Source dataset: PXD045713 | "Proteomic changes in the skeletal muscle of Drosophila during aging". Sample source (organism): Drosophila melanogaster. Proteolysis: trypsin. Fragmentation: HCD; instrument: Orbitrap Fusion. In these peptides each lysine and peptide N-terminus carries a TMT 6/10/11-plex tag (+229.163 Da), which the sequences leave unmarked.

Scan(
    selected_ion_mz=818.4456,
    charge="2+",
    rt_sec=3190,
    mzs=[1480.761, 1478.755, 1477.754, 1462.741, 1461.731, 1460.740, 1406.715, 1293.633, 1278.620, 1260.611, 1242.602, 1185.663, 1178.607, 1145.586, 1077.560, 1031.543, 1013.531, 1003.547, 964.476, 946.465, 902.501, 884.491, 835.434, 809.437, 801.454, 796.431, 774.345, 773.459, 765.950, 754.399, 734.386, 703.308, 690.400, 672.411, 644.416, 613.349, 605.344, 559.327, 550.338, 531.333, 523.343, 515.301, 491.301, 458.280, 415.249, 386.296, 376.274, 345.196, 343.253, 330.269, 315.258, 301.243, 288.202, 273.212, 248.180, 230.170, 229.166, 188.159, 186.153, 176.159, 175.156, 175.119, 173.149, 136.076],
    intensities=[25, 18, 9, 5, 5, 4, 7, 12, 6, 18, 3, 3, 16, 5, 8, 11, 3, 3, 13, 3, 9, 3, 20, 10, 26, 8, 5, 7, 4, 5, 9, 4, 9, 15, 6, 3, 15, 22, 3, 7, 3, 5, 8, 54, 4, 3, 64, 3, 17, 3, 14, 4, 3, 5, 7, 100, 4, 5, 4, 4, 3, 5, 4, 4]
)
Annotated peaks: 376.274 [y1 +K]; 491.301 [y2 +D]; 605.344 [y3 +N]; 734.386 [y4 +E]; 835.434 [y5 +T]; 964.476 [y6 +E]; 1077.560 [y7 +L]; 1178.607 [y8 +T]; 1293.633 [y9 +D]; 343.253 [b1 +L]; 458.280 [b2 +D]; 559.327 [b3 +T]; 672.411 [b4 +L]; 801.454 [b5 +E]; 902.501 [b6 +T]; 1031.543 [b7 +E]; 1145.586 [b8 +N]; 1260.611 [b9 +D]; 946.465 [y6-H2O]; 884.491 [b6-H2O]; 1013.531 [b7-H2O]; 1242.602 [b9-H2O]; 315.258 [a1]; 531.333 [a3]; 644.416 [a4]; 773.459 [a5]; 1003.547 [a7]; 809.437 [parent-H2O^2+]; 230.170 [whole tag]
Possible sequences: {"LDTLETENDK": 0.99}
Modifications: only the fixed ones
Explained intensity: 72%
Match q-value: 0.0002
Taxon: Drosophila melanogaster
Observed mass: 1634.877 Da
Residues the ladder does not order: none